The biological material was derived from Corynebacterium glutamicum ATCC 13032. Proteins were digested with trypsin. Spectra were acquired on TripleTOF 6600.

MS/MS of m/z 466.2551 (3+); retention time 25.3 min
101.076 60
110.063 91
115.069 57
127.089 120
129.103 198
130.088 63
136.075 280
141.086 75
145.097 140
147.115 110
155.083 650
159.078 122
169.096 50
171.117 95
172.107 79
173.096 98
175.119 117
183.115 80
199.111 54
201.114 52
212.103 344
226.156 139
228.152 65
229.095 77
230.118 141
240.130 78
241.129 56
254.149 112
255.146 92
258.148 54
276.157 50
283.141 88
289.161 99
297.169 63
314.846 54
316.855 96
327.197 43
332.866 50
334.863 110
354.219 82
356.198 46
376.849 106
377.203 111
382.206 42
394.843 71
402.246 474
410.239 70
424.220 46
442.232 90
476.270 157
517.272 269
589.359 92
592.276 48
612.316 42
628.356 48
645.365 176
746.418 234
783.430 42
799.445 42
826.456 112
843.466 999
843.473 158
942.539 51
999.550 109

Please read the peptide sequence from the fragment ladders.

The neutral mass is 1395.743 Da for the 3+ precursor at m/z 466.2551.

y ladder as read from the C-terminus, with water plus a proton (19.018) as the base:
y1 175.119: +156.101 = R
y? 289.161: +114.042 = a gap consistent with N, or G + G
y? 402.246: +113.085 = L/I
y? 517.272: +115.026 = D
y? 645.365: +128.093 = K
y? 746.418: +101.053 = T
y? 843.466: +97.048 = P
y? 942.539: +99.073 = V
y? 999.550: +57.011 = G
What is left from the last y ion to MH+: 397.20 = unidentified residues

That gives [397.20]GVPTKDL[114.042]R; these steps do not settle the rest. Any L could be I.

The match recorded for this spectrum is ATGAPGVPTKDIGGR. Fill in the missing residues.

397.20 Da is ATGAP, whose residues add up to 397.196.
114.042 Da is GG, whose residues add up to 114.043.
The whole peptide comes to 1395.747 Da, against 1395.743 measured.

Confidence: 0.99
Peak identities:
145.097,a2
155.083,b2-H2O
159.078,int. TG
169.096,int. AP
175.119,y1
212.103,b3-H2O
230.118,b3
254.149,int. PGV
283.141,b4-H2O
289.161,y3
402.246,y4
442.232,int. PTKD
517.272,y5
645.365,y6
746.418,y7
843.466,y8
942.539,y9
999.550,y10